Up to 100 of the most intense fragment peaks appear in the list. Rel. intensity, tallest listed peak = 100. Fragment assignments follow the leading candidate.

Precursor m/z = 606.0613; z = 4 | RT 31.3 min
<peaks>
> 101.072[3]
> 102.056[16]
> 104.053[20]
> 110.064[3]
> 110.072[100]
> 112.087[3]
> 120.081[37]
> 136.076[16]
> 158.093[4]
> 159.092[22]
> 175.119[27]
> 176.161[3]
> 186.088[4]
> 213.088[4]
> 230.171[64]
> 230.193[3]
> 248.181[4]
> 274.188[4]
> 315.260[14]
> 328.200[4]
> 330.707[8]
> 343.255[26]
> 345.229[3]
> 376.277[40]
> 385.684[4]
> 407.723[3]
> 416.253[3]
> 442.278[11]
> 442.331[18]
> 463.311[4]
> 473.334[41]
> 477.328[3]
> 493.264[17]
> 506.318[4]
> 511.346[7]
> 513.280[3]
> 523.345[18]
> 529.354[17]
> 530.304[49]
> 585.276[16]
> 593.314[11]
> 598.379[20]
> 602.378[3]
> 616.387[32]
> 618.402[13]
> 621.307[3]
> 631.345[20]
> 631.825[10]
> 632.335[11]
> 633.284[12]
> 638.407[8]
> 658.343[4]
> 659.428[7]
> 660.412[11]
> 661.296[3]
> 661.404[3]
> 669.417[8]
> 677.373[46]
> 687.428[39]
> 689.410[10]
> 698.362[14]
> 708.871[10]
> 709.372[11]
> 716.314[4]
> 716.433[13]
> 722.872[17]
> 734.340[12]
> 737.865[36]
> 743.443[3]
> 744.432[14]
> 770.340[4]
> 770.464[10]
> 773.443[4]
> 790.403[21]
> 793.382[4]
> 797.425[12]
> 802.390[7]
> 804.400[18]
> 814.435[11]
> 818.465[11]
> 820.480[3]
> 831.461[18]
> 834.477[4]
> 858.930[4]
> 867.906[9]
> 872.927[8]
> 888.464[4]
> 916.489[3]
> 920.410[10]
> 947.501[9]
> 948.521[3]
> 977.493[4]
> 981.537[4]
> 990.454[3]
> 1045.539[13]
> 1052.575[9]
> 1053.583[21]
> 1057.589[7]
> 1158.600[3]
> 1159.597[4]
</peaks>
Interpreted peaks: 175.119 = y1 +R; 274.188 = y2 +V; 345.229 = y3 +A; 530.304 = y5 +GQ; 677.373 = y6 +F; 814.435 = y7 +H; 407.723 = y7^2+; 977.493 = y8 +Y; 631.825 = y10^2+ +RE; 737.865 = y12^2+ +PD; 802.390 = y13^2+ +E; 867.906 = y14^2+ +M; 990.454 = y17^2+ +SSA; 343.255 = b1 +(tmt)-I; 442.331 = b2 +V; 529.354 = b3 +S; 616.387 = b4 +S; 687.428 = b5 +A; 818.465 = b6 +M; 947.501 = b7 +E; 1159.597 = b9 +PD; 658.343 = b10^2+ +R; 722.872 = b11^2+ +E; 804.400 = b12^2+ +Y; 872.927 = b13^2+ +H; 158.093 = y1-17; 328.200 = y3-17; 513.280 = y5-17; 793.382 = y13-18^2+; 511.346 = b3-18; 598.379 = b4-18; 669.417 = b5-18; 315.260 = a1; 659.428 = a5; 186.088 = int. GQ; 213.088 = int. PD; 661.296 = int. PDREY; 101.072 = immonium Q; 102.056 = immonium E; 104.053 = immonium M; 110.072 = immonium H; 112.087 = immonium R-17; 120.081 = immonium F; 136.076 = immonium Y; 230.171 = tag ion
Suggested sequence: (tmt)-IVSSAMEPDREYHFGQAVR (0.99)
Modifications: a TMT 6/10/11-plex tag on the N-terminus
Chemical formula: C103[13C]4H166N29[15N]O32S
Precursor mass error: +2.1 ppm
Explained intensity: 58%
Source protein: Complement factor H (CFH, P08603)
Organism: Homo sapiens
Precursor neutral mass: 2420.216 Da
Order taken from the database: P8-D9, G15-Q16
Looks chimeric with: (tmt)-DC(cam)GATWVVLGHSER, charge 3, m/z 605.97; its peaks: 585.276 = y5; 633.284 = b4; 698.362 = y6; 734.340 = b5; 797.425 = y7; 920.410 = b6

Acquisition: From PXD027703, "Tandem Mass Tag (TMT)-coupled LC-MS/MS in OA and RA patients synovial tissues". The biological material was derived from Homo sapiens. The sample: run type: fraction series; material: synovial tissue; mixed groups: rheumatoid arthritis pools and osteoarthritis pools; extract: high pH reversed-phase peptide fraction. Digestion was done with trypsin. Instrument: Q Exactive (fragmentation by HCD).